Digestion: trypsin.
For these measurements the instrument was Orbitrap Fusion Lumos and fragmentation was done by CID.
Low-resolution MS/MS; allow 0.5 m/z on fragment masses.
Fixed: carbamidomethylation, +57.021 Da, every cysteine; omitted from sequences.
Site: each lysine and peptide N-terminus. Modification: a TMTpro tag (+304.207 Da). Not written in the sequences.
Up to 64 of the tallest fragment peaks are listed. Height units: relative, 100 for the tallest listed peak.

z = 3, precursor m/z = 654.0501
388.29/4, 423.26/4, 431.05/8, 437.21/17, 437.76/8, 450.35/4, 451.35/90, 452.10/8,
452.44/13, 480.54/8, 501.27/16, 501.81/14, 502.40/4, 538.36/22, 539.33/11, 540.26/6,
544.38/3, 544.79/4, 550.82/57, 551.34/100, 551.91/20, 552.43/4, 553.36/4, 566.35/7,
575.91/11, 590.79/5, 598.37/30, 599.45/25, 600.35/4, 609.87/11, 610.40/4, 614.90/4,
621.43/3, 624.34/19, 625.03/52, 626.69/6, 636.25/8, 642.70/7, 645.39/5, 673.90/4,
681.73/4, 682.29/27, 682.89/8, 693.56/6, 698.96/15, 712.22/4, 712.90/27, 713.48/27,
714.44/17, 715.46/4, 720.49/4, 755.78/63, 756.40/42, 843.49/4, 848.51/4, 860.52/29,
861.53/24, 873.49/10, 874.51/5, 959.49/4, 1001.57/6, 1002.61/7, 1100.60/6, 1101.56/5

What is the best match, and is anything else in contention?
1. IVENIQVFDFK	very strong, 99%

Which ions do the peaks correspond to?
[(451.35, "y1 +K"), (598.37, "y2 +F"), (713.48, "y3 +D"), (860.52, "y4 +F"), (959.49, "y5 +V"), (480.54, "y5++"), (544.38, "y6++ +Q"), (873.49, "b5"), (437.21, "b5++"), (1001.57, "b6 +Q"), (501.27, "b6++"), (1100.60, "b7 +V"), (550.82, "b7++"), (624.34, "b8++ +F"), (682.29, "b9++ +D"), (755.78, "b10++ +F"), (843.49, "y4-NH3"), (874.51, "b5 iso1"), (1101.56, "b7 iso1")]

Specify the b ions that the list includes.
b5, b6, b7, b8, b9 and b10.

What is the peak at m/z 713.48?
Peak m/z 713.48 -> y3: the last 3 residues (DFK), charge 1+.